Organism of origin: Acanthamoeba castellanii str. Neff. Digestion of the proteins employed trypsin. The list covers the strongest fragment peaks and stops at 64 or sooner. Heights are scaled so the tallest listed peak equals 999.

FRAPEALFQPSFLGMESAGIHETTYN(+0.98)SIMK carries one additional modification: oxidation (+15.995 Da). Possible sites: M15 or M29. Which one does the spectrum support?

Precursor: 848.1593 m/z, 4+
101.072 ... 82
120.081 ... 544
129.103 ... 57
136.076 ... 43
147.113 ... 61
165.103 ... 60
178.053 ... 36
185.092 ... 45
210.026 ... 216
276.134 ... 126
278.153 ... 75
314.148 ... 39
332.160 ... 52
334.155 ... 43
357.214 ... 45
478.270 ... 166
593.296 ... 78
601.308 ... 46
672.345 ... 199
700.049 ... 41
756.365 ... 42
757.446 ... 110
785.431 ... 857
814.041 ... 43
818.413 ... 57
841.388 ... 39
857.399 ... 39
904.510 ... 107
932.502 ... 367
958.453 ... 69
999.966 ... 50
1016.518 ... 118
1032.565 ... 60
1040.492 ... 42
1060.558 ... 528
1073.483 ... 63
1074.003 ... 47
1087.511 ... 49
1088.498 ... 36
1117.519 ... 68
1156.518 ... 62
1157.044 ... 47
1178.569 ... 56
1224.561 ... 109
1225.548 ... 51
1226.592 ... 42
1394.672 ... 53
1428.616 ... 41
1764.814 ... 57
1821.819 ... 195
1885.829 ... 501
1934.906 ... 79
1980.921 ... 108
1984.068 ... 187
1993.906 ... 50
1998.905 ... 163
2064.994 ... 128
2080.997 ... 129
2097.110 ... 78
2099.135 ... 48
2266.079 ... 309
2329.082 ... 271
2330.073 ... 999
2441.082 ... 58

The site that agrees with y4 at 478.270, y5 at 593.296 and y10 at 1224.561 is M15 and not M29. Modified at M15: FRAPEALFQPSFLGM(+15.99)ESAGIHETTYN(+0.98)SIMK.

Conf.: secure, 99%
Peak identities:
y1	147.113
y2	278.153
y4	478.270
y5	593.296
y6	756.365
y7	857.399
y8	958.453
y9	1087.511
y10	1224.561
y12	1394.672
y15²⁺	841.388
y17	1885.829
y18	1998.905
y18²⁺	999.966
y19²⁺	1073.483
y21	2330.073
b5	601.308
b6	672.345
b7	785.431
b8	932.502
b9	1060.558
y1-H2O	129.103
y16-CH4SO	1764.814
y18-CH4SO	1934.906
y18-H2O	1980.921
y21-CH4SO	2266.079
y21-H2O²⁺	1156.518
y21-NH3²⁺	1157.044
y22-NH3	2441.082
a8	904.510
a9	1032.565
internal PS	185.092
internal FQ	276.134
internal PSF-H2O	314.148
internal PSF	332.160
imm. Q	101.072
imm. F	120.081
imm. Y	136.076